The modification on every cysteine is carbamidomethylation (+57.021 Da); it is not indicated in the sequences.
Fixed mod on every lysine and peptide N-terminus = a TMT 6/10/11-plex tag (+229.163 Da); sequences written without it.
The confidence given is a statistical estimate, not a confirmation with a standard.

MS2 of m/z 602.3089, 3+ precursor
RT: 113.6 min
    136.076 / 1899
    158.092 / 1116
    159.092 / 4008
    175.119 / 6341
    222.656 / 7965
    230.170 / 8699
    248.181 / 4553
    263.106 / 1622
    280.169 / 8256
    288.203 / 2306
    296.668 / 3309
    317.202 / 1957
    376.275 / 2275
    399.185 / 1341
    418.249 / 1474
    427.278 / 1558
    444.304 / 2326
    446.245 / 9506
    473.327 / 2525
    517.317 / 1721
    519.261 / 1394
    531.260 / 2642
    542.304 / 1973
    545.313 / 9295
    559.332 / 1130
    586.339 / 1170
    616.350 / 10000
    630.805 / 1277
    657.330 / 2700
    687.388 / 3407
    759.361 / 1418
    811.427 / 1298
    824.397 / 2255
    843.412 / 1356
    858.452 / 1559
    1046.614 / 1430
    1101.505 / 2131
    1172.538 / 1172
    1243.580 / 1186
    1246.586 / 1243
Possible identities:
  SEVAAGGGSWDDRLR, probability 0.99
Mods: only the fixed ones
Monoisotopic mass: 1803.9067 Da
Intensity explained: 80%
Bond coverage: 11 of 14
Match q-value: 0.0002
From protein: Microtubule-associated protein 1S (MAP1S, Q66K74)
Protein positions: 313-327
Organism: Homo sapiens
Neutral mass: 1803.905 Da
Stretches of unproven order: S9-D11
Peaks accounted for:
  158.092 y1-NH3
  159.092 immonium W
  175.119 y1
  222.656 y3^2+
  230.170 tag ion
  280.169 y4^2+
  288.203 y2
  317.202 b1
  418.249 a2
  427.278 y3-NH3
  444.304 y3
  446.245 b2
  517.317 a3
  531.260 y9^2+
  542.304 y4-NH3
  545.313 b3
  559.332 y4
  616.350 b4
  630.805 y12^2+
  657.330 y5-NH3
  687.388 b5
  759.361 b13^2+
  843.412 y6-NH3
  858.452 b8
  1101.505 y10-NH3
  1172.538 y11-NH3
  1243.580 y12-NH3
  1246.586 b11

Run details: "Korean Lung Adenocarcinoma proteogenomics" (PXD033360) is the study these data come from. Species sampled: Homo sapiens. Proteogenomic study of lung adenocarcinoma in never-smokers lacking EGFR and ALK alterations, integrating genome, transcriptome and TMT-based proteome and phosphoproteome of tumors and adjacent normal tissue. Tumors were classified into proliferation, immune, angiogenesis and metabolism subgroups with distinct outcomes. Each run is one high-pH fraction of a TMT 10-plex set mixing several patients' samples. Enzyme used for proteolysis: trypsin. The instrument in this experiment was Q Exactive; ions were fragmented by HCD.